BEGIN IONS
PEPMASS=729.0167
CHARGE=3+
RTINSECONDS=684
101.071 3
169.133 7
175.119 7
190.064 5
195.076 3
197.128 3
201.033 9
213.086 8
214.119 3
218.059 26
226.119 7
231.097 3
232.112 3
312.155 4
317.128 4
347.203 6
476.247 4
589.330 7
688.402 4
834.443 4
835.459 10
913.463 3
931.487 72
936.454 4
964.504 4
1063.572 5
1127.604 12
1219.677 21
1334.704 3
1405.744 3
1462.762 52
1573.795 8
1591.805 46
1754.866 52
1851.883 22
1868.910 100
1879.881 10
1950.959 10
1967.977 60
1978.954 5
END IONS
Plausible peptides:
* GC(+57.02)VNYEGADRVEFVIETAR (prob. 99%)
Formula: C93H145N27O32S | Calculated monoisotopic mass: 2184.0270 Da | Precursor neutral mass: 2184.028 Da | Residues whose order the peaks leave open: G1-C2, T17-A18
Peak annotations: 1868.910 [y16], 1967.977 [y17], 1462.762 [y13], 1754.866 [y15], 1591.805 [y14], 218.059 [b2], 1851.883 [y16-NH3], 1219.677 [y10], 1950.959 [y17-NH3], 835.459 [y7], 213.086 [internal ET-H2O], 1573.795 [y14-H2O], 589.330 [y5], 175.119 [y1], 347.203 [y3], 1063.572 [y9], 190.064 [a2], 964.504 [y8], 476.247 [y4], 688.402 [y6], 317.128 [b3], 1405.744 [y12], 1334.704 [y11], 231.097 [internal ET], 214.119 [internal VN]

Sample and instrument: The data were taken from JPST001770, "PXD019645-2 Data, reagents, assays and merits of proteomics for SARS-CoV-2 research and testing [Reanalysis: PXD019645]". The digest was prepared with trypsin. These spectra were measured on Orbitrap Fusion Lumos.